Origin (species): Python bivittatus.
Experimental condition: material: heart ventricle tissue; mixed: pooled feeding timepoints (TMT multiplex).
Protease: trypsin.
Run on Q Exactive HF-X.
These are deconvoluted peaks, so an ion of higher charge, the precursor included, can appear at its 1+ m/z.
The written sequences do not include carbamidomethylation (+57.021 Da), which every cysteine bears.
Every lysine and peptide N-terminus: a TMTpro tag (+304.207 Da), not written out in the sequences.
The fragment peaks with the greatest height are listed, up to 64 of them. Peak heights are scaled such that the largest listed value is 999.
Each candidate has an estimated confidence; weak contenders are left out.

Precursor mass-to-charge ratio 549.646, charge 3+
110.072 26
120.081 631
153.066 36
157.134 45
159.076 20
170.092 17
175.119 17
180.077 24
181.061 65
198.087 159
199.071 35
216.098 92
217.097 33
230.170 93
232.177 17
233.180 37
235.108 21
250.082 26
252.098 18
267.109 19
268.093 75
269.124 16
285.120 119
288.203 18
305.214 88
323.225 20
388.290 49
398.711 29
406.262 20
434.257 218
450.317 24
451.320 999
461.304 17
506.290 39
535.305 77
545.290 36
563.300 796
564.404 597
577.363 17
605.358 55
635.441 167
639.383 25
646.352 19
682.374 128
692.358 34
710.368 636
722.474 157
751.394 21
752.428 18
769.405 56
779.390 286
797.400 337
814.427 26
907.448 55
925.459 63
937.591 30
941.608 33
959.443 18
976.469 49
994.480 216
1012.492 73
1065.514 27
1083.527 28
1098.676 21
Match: EEFSQSAIK (confidence 0.99)
Theoretical neutral mass: 1645.9172 Da; Bonds covered: 8 of 8; Source protein: Calcium-binding mitochondrial carrier protein Aralar1 (SLC25A12, A0A9F2QY69); Residues: 251-259; Precursor neutral mass: 1645.916 Da; Order not shown by the fragments: none
Peak assignments:
110.072 26 ?
120.081 631 imm(F)
153.066 36 ?
157.134 45 ?
159.076 20 internal SA
170.092 17 ?
175.119 17 ?
180.077 24 ?
181.061 65 ?
198.087 159 internal SQ-18
199.071 35 ?
216.098 92 internal SQ
217.097 33 internal FS-18
230.170 93 ?
232.177 17 ?
233.180 37 ?
235.108 21 internal FS
250.082 26 ?
252.098 18 ?
267.109 19 ?
268.093 75 ?
269.124 16 ?
285.120 119 ?
288.203 18 ?
305.214 88 intact tag
323.225 20 ?
388.290 49 ?
398.711 29 ?
406.262 20 a1
434.257 218 b1
450.317 24 ?
451.320 999 y1
461.304 17 ?
506.290 39 ?
535.305 77 a2
545.290 36 b2-18
563.300 796 b2
564.404 597 y2
577.363 17 ?
605.358 55 ?
635.441 167 y3
639.383 25 ?
646.352 19 ?
682.374 128 a3
692.358 34 b3-18
710.368 636 b3
722.474 157 y4
751.394 21 ?
752.428 18 ?
769.405 56 a4
779.390 286 b4-18
797.400 337 b4
814.427 26 ?
907.448 55 b5-18
925.459 63 b5
937.591 30 ?
941.608 33 ?
959.443 18 ?
976.469 49 ?
994.480 216 b6-18
1012.492 73 b6
1065.514 27 b7-18
1083.527 28 b7
1098.676 21 ?